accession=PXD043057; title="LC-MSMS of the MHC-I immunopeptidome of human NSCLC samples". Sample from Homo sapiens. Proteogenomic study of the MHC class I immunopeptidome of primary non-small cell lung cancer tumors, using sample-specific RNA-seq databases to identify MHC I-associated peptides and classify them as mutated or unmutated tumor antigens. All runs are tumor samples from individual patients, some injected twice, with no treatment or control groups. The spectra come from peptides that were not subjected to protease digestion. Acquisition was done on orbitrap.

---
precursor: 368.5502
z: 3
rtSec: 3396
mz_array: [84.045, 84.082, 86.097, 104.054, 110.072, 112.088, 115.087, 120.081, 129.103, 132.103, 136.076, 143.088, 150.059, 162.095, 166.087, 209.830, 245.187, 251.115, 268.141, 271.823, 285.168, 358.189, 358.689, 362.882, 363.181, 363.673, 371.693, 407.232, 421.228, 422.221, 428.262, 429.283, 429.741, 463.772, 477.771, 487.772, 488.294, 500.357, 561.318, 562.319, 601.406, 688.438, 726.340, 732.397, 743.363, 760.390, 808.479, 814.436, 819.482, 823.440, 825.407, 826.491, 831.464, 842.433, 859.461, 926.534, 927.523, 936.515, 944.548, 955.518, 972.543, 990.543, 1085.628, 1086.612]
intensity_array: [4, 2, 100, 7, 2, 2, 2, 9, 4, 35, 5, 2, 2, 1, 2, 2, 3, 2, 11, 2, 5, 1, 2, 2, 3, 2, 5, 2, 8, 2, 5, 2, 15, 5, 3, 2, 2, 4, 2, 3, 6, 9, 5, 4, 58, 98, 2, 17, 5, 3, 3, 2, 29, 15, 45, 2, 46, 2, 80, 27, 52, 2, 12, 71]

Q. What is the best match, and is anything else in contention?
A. QRMSTRVLL - almost certain

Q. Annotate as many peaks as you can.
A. {"imm. Q-NH3": 84.05, "imm. L/I": 86.10, "imm. M": 104.05, "imm. R-NH3": 112.09, "y1": 132.10, "b2++": 143.09, "y2": 245.19, "b2-NH3": 268.14, "b2": 285.17, "b6-H2O++": 371.69, "b7-H2O++": 421.23, "b8-H2O++": 477.77, "y8++": 488.29, "y4": 500.36, "y5": 601.41, "y6": 688.44, "a6": 732.40, "b6-NH3": 743.36, "b6": 760.39, "y7": 819.48, "a7": 831.46, "b7-NH3": 842.43, "b7": 859.46, "a8": 944.55, "b8-NH3": 955.52, "b8": 972.54}